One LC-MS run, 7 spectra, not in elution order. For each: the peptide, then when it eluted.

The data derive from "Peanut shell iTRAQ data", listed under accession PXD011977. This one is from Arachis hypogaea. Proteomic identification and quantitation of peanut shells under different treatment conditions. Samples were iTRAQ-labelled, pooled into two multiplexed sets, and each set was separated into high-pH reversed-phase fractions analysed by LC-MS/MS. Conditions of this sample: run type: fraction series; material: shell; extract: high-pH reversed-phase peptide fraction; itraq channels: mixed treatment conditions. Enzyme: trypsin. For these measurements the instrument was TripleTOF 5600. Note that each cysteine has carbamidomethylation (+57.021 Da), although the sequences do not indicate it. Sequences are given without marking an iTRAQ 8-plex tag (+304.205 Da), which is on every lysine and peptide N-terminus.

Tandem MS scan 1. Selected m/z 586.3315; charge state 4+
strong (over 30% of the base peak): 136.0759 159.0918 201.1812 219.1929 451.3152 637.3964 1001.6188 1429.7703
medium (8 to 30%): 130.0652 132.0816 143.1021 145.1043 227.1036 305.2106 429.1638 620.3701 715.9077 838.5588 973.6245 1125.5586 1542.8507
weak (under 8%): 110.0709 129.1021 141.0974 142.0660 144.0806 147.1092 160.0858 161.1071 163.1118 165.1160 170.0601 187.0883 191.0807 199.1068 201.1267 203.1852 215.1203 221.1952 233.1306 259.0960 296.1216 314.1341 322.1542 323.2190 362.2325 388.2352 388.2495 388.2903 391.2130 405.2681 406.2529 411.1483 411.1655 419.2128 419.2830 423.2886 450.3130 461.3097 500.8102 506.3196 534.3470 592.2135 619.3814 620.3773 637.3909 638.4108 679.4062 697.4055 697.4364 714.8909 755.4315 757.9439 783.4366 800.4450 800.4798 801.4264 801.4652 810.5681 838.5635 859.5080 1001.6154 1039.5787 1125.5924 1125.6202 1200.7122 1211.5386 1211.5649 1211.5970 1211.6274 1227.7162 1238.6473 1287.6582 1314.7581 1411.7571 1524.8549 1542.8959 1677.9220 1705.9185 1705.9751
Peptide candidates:
1. TKYPESDIYWK 99%
What each peak is: 136.0759 = immonium Y; 159.0918 = immonium W; 199.1068 = int. PE-CO; 227.1036 = int. PE; 296.1216 = int. PES-H2O; 305.2106 = intact tag; 314.1341 = int. PES; 406.2529 = b1; 451.3152 = y1; 619.3814 = y2-H2O; 620.3701 = y2-NH3; 637.3964 = y2; 783.4366 = y3-NH3; 800.4450 = y3; 810.5681 = a2; 838.5588 = b2; 973.6245 = a3; 1001.6188 = b3; 1227.7162 = b5; 1314.7581 = b6; 1411.7571 = b7-H2O; 1429.7703 = b7; 1524.8549 = b8-H2O; 1542.8507 = b8; 1677.9220 = a9; 1705.9185 = b9
RT (min): 19.4

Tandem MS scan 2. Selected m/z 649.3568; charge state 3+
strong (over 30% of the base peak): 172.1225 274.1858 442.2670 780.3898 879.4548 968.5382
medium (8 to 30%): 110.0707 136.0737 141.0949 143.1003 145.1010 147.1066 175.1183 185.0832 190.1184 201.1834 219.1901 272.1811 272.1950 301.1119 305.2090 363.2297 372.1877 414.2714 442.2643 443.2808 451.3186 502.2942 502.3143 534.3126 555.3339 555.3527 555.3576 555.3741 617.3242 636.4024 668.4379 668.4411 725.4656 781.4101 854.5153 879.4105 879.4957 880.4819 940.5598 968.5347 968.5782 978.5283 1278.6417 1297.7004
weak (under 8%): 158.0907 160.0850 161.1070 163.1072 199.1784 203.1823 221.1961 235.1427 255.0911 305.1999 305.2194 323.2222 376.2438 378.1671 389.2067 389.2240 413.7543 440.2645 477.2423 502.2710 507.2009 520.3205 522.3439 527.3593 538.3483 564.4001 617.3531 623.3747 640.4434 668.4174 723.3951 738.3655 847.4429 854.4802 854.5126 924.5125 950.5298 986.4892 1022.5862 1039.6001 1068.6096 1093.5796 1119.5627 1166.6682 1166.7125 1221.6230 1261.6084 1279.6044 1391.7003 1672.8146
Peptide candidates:
1. HLIGENVVYDIDVR 99%
What each peak is: 110.0707 = immonium H; 136.0737 = immonium Y; 158.0907 = y1-NH3; 175.1183 = y1; 274.1858 = y2; 301.1119 = int. GEN; 363.2297 = b4²⁺; 372.1877 = y3-NH3; 378.1671 = int. VYD; 389.2067 = y3; 414.2714 = a1; 442.2670 = b1; 502.2710 = y13³⁺; 502.2942 = y4; 527.3593 = a2; 534.3126 = b7²⁺; 555.3576 = b2; 617.3242 = y5; 640.4434 = a3; 668.4411 = b3; 725.4656 = b4; 780.3898 = y6; 854.5126 = b5; 879.4548 = y7; 950.5298 = b6-H2O; 968.5382 = b6; 978.5283 = y8; 1166.6682 = b8; 1221.6230 = y10; 1261.6084 = y11-NH3; 1278.6417 = y11; 1391.7003 = y12
RT (min): 28.0

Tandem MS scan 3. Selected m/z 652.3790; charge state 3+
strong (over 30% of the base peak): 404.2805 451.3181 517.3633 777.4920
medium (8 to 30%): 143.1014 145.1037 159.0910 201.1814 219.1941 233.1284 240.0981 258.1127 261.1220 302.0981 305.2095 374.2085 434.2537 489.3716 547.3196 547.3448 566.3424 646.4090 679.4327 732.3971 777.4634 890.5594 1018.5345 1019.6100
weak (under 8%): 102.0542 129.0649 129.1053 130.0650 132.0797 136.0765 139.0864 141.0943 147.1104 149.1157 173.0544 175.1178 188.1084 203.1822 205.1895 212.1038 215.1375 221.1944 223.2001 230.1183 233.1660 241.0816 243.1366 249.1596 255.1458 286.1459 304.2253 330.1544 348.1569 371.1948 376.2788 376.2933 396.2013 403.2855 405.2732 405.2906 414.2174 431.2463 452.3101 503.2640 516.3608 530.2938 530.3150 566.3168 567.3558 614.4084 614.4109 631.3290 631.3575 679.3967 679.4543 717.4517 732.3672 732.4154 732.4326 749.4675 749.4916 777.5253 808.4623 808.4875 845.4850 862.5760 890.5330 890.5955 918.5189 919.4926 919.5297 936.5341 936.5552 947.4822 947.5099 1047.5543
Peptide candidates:
1. VLPYLEQELDK 99%
What each peak is: 102.0542 = immonium E; 136.0765 = immonium Y; 305.2095 = intact tag; 371.1948 = int. LEQ; 374.2085 = int. LPY; 376.2933 = a1; 404.2805 = b1; 451.3181 = y1; 489.3716 = a2; 517.3633 = b2; 566.3424 = y2; 614.4109 = b3; 679.4327 = y3; 777.4920 = b4; 808.4623 = y4; 890.5594 = b5; 918.5189 = y5-H2O; 919.4926 = y5-NH3; 919.5297 = y5-H2O iso1; 936.5341 = y5; 1019.6100 = b6; 1047.5543 = y6-H2O
RT (min): 46.2

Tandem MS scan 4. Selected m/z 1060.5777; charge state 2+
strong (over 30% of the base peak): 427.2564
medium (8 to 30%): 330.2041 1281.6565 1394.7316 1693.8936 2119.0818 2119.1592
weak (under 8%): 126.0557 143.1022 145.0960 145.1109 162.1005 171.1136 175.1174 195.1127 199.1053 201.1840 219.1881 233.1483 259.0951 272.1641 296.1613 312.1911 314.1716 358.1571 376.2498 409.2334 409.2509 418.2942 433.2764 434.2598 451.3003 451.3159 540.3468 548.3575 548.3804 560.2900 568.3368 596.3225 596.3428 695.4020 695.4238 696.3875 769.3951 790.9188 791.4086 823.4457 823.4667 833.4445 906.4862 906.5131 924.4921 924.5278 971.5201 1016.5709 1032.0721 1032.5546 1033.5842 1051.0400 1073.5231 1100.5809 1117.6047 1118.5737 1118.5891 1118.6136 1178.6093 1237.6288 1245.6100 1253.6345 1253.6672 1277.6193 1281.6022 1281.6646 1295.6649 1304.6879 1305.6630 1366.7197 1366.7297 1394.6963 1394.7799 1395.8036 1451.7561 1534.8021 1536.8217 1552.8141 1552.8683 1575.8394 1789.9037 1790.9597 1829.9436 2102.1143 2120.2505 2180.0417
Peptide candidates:
1. AGYVQTHGYIWIPPTL 99%
What each peak is: 195.1127 = int. PP; 233.1483 = y2; 296.1613 = int. PPT; 312.1911 = y3-H2O; 330.2041 = y3; 376.2498 = b1; 409.2509 = y4-H2O; 427.2564 = y4; 433.2764 = b2; 540.3468 = y5; 568.3368 = a3; 596.3428 = b3; 695.4020 = b4; 790.9188 = b11²⁺; 823.4667 = b5; 906.4862 = b6-H2O; 924.4921 = b6; 1100.5809 = b8-H2O; 1118.5891 = b8; 1253.6672 = a9; 1281.6565 = b9; 1394.7316 = b10; 1693.8936 = b12; 1790.9597 = b13
RT (min): 45.7

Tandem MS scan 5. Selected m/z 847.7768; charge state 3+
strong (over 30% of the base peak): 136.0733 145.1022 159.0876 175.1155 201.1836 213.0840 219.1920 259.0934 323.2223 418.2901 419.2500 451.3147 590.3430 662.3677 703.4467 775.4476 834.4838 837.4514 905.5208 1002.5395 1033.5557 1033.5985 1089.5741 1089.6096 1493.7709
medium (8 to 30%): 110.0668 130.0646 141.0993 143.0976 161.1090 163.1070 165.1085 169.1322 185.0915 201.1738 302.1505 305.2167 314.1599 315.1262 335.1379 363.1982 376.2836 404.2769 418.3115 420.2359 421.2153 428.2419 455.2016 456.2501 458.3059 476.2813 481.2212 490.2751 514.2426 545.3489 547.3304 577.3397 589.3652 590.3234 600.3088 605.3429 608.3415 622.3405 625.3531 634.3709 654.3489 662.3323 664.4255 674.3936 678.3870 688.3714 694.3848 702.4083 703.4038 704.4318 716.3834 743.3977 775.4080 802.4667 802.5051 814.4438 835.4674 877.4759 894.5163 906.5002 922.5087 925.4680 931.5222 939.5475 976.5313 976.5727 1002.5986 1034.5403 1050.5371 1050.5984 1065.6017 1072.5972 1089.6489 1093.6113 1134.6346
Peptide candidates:
1. LGDLMAATNNFSAENVLISTR 99%
What each peak is: 175.1155 = y1; 363.1982 = y3; 418.2901 = b1; 476.2813 = y4; 589.3652 = y5; 590.3430 = b3; 802.4667 = y7; 834.4838 = b5; 905.5208 = b6; 931.5222 = y8; 976.5313 = b7; 1002.5395 = y9; 1089.5741 = y10
RT (min): 54.8

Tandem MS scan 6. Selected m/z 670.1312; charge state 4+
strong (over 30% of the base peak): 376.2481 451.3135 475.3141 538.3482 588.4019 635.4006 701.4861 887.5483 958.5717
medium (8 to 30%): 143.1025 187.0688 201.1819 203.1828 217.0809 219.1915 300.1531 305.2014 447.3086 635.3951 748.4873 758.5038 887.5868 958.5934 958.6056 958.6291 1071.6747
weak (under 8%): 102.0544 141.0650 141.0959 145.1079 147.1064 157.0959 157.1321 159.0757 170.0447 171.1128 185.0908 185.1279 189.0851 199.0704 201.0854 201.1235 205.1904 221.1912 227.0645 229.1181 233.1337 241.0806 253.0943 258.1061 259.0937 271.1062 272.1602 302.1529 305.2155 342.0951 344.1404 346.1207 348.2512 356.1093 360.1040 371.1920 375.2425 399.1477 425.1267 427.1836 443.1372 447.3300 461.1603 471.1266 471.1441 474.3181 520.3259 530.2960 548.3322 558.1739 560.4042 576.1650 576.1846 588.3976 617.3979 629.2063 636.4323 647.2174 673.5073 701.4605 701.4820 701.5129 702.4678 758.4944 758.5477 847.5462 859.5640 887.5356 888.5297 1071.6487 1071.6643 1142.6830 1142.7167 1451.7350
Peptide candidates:
1. AVILGEALASEEDDLVLPSK 99%
What each peak is: 102.0544 = immonium E; 141.0650 = int. AS-H2O; 157.0959 = int. PS-CO; 157.1321 = int. AL-CO; 159.0757 = int. AS; 171.1128 = int. LG; 185.0908 = int. PS; 185.1279 = int. AL; 187.0688 = int. GE; 189.0851 = int. SE-CO; 199.0704 = int. SE-H2O; 201.0854 = int. EA; 201.1235 = int. DL-CO; 217.0809 = int. SE; 229.1181 = int. DL; 241.0806 = int. EE-H2O; 258.1061 = int. GEA; 259.0937 = int. EE; 272.1602 = int. LAS; 300.1531 = int. LGE; 342.0951 = int. EDD-H2O; 346.1207 = int. SEE; 348.2512 = a1; 360.1040 = int. EDD; 371.1920 = int. LGEA; 376.2481 = b1; 447.3300 = a2; 451.3135 = y1; 475.3141 = b2; 538.3482 = y2; 560.4042 = a3; 588.4019 = b3; 617.3979 = y3-H2O; 635.4006 = y3; 701.4861 = b4; 748.4873 = y4; 758.5038 = b5; 847.5462 = y5; 887.5483 = b6; 958.5934 = b7; 1071.6747 = b8; 1142.7167 = b9
RT (min): 54.5

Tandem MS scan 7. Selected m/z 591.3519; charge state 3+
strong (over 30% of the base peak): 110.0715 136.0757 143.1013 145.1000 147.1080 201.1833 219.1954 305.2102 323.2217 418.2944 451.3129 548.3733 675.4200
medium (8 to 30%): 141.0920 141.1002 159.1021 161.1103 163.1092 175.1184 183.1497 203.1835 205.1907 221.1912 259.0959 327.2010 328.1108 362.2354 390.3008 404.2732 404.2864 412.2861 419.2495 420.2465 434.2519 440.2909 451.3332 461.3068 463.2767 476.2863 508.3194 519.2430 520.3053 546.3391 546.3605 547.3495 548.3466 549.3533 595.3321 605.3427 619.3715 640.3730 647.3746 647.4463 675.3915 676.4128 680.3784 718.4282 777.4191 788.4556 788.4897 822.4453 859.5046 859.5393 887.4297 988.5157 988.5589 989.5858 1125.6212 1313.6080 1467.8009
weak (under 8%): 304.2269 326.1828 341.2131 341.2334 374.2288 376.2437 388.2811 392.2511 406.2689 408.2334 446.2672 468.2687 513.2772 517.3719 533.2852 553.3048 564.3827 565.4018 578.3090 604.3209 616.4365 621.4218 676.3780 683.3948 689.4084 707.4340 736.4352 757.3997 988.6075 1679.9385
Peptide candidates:
1. IQELAEHVPK 99%
What each peak is: 110.0715 = immonium H; 305.2102 = intact tag; 390.3008 = a1; 418.2944 = b1; 451.3129 = y1; 546.3605 = b2; 548.3733 = y2; 605.3427 = y8-NH3²⁺; 647.4463 = y3; 675.3915 = b3; 788.4897 = b4; 859.5046 = b5; 988.5589 = b6; 1125.6212 = b7
RT (min): 23.6